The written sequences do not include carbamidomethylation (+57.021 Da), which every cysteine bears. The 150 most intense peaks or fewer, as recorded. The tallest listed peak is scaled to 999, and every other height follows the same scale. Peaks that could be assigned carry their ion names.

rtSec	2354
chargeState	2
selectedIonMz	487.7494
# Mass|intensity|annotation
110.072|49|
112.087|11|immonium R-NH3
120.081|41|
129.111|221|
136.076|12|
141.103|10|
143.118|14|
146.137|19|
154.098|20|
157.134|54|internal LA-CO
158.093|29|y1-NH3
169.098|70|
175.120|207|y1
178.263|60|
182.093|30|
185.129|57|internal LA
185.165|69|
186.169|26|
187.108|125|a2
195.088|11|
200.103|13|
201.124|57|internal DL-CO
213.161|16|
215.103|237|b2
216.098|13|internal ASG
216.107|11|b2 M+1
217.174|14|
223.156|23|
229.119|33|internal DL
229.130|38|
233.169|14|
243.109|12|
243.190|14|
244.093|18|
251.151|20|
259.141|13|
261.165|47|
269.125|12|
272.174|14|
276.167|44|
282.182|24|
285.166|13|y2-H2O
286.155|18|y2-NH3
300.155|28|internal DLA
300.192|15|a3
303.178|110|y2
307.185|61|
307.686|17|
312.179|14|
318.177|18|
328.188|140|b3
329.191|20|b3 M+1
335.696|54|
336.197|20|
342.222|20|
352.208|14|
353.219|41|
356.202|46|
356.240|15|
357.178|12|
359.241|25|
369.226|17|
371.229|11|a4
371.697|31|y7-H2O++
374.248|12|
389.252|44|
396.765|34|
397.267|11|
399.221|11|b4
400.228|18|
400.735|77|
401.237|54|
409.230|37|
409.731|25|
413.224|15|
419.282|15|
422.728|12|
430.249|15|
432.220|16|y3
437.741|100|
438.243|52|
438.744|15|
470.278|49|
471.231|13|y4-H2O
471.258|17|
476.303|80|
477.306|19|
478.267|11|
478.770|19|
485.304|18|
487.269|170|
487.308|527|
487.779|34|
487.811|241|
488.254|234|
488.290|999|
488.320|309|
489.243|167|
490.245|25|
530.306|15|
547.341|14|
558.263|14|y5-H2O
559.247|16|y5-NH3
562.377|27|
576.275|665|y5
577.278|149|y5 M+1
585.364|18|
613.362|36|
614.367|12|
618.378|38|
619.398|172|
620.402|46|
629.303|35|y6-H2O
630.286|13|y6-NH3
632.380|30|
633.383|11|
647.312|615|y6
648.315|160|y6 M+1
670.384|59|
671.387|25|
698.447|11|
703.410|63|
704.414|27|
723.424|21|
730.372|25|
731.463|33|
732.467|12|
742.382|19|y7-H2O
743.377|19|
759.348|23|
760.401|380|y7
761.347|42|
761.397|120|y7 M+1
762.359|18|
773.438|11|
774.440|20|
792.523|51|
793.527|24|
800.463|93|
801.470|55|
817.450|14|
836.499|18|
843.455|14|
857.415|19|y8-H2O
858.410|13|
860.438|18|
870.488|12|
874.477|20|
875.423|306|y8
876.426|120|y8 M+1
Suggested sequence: VDLASGEQR
Match probability: 0.99
Next best: none
Modifications: none | Theoretical neutral mass: 973.4829 Da | Error: +1.4 ppm | Explained intensity: 39% | Protein match: Glutathione S-transferase protein (gstch5, Q2KBA4) | Organism: Rhizobium etli | Measured neutral mass: 973.484 Da

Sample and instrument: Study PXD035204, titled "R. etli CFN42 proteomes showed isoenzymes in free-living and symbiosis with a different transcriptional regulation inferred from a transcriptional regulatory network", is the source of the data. Sample species: Rhizobium etli CFN 42. Sample conditions: strain: CFN42; material: free-living cells; setting: free-living culture; time: 6 h growth; medium: minimal medium with ammonium chloride and succinate. Protease: trypsin. Which instrument and fragmentation? LTQ and HCD.